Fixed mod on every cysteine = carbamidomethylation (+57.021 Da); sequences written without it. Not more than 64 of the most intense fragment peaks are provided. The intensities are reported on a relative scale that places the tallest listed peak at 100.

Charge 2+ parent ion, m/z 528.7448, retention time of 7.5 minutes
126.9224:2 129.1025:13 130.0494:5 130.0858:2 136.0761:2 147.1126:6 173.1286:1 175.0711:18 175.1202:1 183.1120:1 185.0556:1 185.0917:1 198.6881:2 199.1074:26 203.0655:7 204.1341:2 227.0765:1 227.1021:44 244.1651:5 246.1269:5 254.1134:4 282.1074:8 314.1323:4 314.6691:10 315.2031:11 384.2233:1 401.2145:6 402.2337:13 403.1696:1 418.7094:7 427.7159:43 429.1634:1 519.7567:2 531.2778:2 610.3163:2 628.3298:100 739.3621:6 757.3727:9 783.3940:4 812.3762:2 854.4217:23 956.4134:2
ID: DSPEPESPAK
Match confidence: confident, 99%
Calculated monoisotopic mass: 1055.4771 Da | Precursor error: -2.0 ppm | Backbone bonds with an ion: 7 of 9 | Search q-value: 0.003 | Order taken from the database: D1-S2, P8-A9
Identified fragments: 147.1126 y1+, 315.2031 y3+, 402.2337 y4+, 531.2778 y5+, 628.3298 y6+, 314.6691 y6++, 757.3727 y7+, 854.4217 y8+, 427.7159 y8++, 203.0655 b2+, 429.1634 b4+, 129.1025 y1-H2O+, 130.0858 y1-NH3+, 384.2233 y4-H2O+, 610.3163 y6-H2O+, 739.3621 y7-H2O+, 418.7094 y8-H2O++, 185.0556 b2-H2O+, 282.1074 b3-H2O+, 175.0711 a2+, 185.0917 internal SP, 199.1074 internal PE-CO, 227.1021 internal PE, 314.1323 internal SPE

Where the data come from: Proteins were proteolysed with trypsin. The method of fragmentation was HCD.